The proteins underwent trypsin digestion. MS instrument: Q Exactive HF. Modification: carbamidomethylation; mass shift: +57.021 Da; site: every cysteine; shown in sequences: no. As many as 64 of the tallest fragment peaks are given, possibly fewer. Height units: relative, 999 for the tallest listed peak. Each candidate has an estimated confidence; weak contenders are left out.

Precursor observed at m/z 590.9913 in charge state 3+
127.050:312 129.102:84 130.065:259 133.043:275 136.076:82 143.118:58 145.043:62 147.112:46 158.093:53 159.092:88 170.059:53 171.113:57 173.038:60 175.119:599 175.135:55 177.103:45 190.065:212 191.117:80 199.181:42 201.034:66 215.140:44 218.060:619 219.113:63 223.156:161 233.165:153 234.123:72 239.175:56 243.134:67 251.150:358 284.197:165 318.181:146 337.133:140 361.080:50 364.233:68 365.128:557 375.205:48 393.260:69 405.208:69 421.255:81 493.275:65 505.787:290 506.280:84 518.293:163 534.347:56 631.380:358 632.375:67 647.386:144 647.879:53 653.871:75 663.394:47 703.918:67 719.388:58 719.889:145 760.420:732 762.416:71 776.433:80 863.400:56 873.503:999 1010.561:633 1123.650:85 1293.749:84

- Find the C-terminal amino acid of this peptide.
  Arginine, symbol R.

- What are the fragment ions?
  175.12 (y1), 405.21 (y3), 518.29 (y4), 631.38 (y5), 760.42 (y6), 873.50 (y7), 1010.56 (y8), 505.79 (y8++), 1123.65 (y9), 1293.75 (y11), 647.39 (y11++), 703.92 (y12++), 218.06 (b2), 365.13 (b3), 506.28 (b9++), 158.09 (y1-NH3), 133.04 (a1), 190.07 (a2), 337.13 (a3), 143.12 (int. LG-CO), 171.11 (int. LG), 215.14 (int. IT), 223.16 (int. LH-CO), 243.13 (int. LE), 251.15 (int. LH), 284.20 (int. LGL), 318.18 (int. GFL), 364.23 (int. LLH), 375.21 (int. GFLG), 421.26 (int. GLLH), 493.28 (int. LHLE)

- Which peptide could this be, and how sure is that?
  CGFLGLLHLEIITER [firm]

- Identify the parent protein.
  Elongation factor 4 (lepA, A0A1I7MU48, Hyphomicrobium facile), residues 343 to 357; it is shared, with other genes numbering 1.